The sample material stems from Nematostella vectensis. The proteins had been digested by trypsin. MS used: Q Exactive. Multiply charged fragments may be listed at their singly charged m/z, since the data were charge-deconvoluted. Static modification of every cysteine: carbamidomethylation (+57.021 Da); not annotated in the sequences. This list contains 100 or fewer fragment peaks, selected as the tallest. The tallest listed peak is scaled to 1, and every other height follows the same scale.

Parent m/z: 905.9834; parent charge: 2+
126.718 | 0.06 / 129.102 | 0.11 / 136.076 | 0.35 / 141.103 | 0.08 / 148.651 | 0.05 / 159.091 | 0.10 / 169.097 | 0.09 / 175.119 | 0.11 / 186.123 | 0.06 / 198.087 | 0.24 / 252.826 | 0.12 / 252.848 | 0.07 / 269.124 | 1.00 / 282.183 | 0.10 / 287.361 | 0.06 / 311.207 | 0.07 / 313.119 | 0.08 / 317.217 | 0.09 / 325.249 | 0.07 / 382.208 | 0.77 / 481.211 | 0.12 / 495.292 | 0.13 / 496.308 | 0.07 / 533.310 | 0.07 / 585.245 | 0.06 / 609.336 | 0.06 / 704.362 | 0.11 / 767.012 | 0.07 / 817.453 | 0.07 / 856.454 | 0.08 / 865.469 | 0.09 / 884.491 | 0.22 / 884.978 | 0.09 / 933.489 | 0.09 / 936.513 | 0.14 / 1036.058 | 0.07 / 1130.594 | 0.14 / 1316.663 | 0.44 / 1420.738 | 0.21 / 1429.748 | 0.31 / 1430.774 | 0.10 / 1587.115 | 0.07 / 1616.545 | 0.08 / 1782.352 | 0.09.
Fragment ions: 317.217 -> y3+ +GKI | 704.362 -> y6+ +SHY | 817.453 -> y7+ +L | 1130.594 -> y10+ +NQA | 1316.663 -> y11+ +W | 1429.748 -> y12+ +L | 198.087 -> b2+ +[+43.0058]-GP | 269.124 -> b3+ +A | 382.208 -> b4+ +L | 495.292 -> b5+ +L | 141.103 -> int PA-CO | 169.097 -> int PA | 186.123 -> int GK | 282.183 -> int PAL | 136.076 -> imm Y | 159.091 -> imm W
Proposed sequence: [+43.0058]-GPALLWNQALSHYGKI
Certainty: very likely, 85%
Other possibilities: -
Modifications: carbamylation on the N-terminus | Formula: C84H127N23O22 | Monoisotopic mass: 1809.9526 Da | Mass error: -0.2 ppm | Matched intensity: 61% | Cleavages seen: 8 of 15 | From protein: ATP synthase YMF19-like N-terminal domain-containing protein (NEMVEDRAFT_v1g201160, A7RRS9) | Observed mass: 1809.952 Da | Order taken from the database: G1-P2, N7-A9, S11-Y13, G14-I16